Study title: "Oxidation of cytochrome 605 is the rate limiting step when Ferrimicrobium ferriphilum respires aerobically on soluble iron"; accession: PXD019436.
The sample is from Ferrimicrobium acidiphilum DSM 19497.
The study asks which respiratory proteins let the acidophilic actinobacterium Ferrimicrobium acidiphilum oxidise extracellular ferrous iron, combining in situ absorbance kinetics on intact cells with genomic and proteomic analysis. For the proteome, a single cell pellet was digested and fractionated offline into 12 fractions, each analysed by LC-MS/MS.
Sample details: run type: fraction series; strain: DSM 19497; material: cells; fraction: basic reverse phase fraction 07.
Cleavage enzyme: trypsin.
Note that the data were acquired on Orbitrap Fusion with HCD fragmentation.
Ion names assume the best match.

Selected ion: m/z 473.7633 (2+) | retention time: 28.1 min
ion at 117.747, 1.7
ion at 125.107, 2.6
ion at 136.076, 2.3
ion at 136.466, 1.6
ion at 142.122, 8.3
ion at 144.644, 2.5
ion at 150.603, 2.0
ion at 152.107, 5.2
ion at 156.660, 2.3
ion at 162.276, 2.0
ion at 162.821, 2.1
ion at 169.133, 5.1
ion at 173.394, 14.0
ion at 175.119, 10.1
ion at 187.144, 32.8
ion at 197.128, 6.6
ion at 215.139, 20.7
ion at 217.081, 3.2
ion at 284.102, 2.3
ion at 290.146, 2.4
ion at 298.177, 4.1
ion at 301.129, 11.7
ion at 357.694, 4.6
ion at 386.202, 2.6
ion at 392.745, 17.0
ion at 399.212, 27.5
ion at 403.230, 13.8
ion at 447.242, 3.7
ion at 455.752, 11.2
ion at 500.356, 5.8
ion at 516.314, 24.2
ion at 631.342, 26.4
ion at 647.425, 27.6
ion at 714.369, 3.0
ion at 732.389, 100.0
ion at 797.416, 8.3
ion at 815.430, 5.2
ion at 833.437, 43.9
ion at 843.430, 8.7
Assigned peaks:
- 175.119: y1 +R
- 290.146: y2 +D
- 403.230: y3 +L
- 516.314: y4 +L
- 631.342: y5 +D
- 732.389: y6 +T
- 833.437: y7 +T
- 215.139: b2 +LT
- 386.202: y3-NH3
- 357.694: y6-H2O^2
- 815.430: y7-H2O
- 197.128: b2-H2O
- 298.177: b3-H2O
- 187.144: a2
- 217.081: internal TD
Best match: LTTDLLDR
Assignment confidence: secure, 99%
Calculated mass: 945.5131 Da
Explained intensity: 63%
Cleavages seen: 7 of 7
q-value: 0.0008
From protein: General stress protein 69 (yhdN2, A0A0D8FV13)
Taxon: Ferrimicrobium acidiphilum
Measured neutral mass: 945.512 Da
Order not shown by the fragments: none